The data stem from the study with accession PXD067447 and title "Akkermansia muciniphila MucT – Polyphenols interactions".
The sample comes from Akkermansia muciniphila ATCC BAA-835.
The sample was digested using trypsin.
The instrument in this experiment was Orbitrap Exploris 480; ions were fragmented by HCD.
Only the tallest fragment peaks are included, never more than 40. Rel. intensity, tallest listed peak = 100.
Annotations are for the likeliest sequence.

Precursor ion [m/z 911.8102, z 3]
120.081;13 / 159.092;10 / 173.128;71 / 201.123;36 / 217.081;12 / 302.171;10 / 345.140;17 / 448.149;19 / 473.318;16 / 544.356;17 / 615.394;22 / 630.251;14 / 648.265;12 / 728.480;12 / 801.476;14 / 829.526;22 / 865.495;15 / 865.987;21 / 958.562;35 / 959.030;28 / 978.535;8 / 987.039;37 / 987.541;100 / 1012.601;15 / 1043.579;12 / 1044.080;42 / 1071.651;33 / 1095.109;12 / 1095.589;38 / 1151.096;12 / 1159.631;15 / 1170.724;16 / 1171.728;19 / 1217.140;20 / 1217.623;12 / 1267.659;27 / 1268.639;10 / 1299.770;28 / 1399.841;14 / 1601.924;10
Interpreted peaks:
y4	473.318
y5 +A	544.356
y6 +A	615.394
y7 +L	728.480
y8 +T	829.526
y9 +E	958.562
y10 +L	1071.651
y11 +V	1170.724
y12 +E	1299.770
y16²⁺	865.495
y18²⁺ +GW	987.039
y19²⁺ +I	1043.579
b2 +SI	201.123
b3 +T	302.171
b6 +DQC	648.265
b6-H2O	630.251
a2	173.128
int(TD)	217.081
int(TDQ)	345.140
int(TDQC)	448.149
W immonium	159.092
y11 iso1	1171.728
Best hit: SITDQCIGWETTVEVLETLAAAVRK (99%)
Molecular formula: C119H197N31O40S
Monoisotopic mass: 2732.4055 Da
Error: +1.2 ppm
Matched intensity: 54%
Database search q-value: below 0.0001
Taxon: Akkermansia muciniphila
Residues the ladder does not order: S1-I2, D4-C6, G8-W9, E10-V13, A22-K25